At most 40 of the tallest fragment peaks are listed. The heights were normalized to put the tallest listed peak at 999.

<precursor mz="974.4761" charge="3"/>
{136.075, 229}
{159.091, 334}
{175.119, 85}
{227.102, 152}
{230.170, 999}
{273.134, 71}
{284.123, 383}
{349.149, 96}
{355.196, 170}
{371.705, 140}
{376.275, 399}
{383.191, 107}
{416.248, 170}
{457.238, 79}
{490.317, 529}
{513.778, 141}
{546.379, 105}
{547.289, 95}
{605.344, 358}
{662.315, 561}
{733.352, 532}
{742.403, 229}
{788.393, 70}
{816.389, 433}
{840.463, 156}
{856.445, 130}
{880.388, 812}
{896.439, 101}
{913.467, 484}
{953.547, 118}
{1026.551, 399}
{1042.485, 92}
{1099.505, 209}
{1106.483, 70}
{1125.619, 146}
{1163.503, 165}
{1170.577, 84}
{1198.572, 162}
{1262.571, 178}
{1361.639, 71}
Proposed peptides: {"[TMT6plex]-WMDAM[Oxidation]PEGVYANWVLGNHDNK[TMT6plex]": "confident, 99%"}
Modifications: a TMT 6/10/11-plex tag on the N-terminus, oxidation on M5 and a TMT 6/10/11-plex tag on K21
Elemental formula: C125[13C]8H195N31[15N]2O37S2
Theoretical neutral mass: 2920.4042 Da
Mass error: +0.8 ppm
Explained intensity: 91%
From protein: Maltase A1 (Mal-A1, P07190)
Protein's organism: Drosophila melanogaster
Order not fixed by the main ion series: P6-E7, Y10-W13
Marked peaks:
136.08 → Imm-Y
159.09 → Imm-W
227.10 → int PE
230.17 → cleaved tag
284.12 → int PEG
349.15 → int YAN
371.71 → y4++
376.28 → y1
383.19 → int PEGV
416.25 → b1
457.24 → y6++
490.32 → y2
513.78 → y7++
547.29 → b2
605.34 → y3
662.32 → b3
733.35 → b4
742.40 → y4
816.39 → b5-CH4SO
856.45 → y5
880.39 → b5
896.44 → y6-NH3
913.47 → y6
1026.55 → y7
1042.49 → b7-CH4SO
1099.51 → b8-CH4SO
1106.48 → b7
1125.62 → y8
1163.50 → b8
1198.57 → b9-CH4SO
1262.57 → b9
1361.64 → b10-CH4SO

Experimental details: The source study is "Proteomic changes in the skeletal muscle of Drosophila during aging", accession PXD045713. Material from Drosophila melanogaster was analysed. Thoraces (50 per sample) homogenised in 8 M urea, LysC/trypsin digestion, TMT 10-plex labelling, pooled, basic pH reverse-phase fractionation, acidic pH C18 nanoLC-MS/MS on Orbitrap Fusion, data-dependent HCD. Sample details: run type: fraction series; strain: w1118; material: thorax (skeletal muscle), male; mixed conditions: age 1 week and 8 weeks; fraction: 1. Proteins were cut into peptides with trypsin. Data were collected with HCD fragmentation on Orbitrap Fusion.